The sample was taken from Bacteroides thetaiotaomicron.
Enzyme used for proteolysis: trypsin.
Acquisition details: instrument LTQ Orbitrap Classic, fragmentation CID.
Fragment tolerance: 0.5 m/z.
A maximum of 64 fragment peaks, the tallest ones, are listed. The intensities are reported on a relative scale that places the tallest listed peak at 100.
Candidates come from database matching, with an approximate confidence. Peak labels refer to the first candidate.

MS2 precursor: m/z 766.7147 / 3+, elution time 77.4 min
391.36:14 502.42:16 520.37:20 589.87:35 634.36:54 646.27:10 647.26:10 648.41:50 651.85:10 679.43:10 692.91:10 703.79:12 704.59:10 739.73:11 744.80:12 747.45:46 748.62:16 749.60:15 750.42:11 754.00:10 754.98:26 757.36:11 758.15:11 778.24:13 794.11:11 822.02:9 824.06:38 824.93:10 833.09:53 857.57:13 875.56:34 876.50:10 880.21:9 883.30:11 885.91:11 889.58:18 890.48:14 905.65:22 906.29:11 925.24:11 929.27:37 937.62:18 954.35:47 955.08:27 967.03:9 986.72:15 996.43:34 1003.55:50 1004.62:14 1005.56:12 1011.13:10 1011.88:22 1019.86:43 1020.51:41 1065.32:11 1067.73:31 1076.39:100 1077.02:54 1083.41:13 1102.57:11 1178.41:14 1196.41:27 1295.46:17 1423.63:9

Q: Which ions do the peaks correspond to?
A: y5 = 634.36, y6 = 747.45, y7 = 875.56, y8 = 1003.55, y9 = 1102.57, y11^2+ = 651.85, y17^2+ = 1011.88, b6 = 778.24, b7 = 925.24, b8 = 996.43, b9 = 1083.41, b10 = 1196.41, b11 = 1295.46, b11^2+ = 648.41, b12 = 1423.63, b14^2+ = 833.09, b17^2+ = 1019.86, b18^2+ = 1076.39, y7-H2O = 857.57, b10-H2O^2+ = 589.87, b14-H2O^2+ = 824.06, b18-H2O^2+ = 1067.73, y3 or b3 = 391.36, y4 or b4 = 520.37, b16^2+ or y16^2+ = 954.35, y6 isotope = 748.62, y7 isotope = 876.50, y8 isotope = 1004.62

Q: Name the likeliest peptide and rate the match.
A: LYNEEEFASLVQQINEMLK (confidence 99%)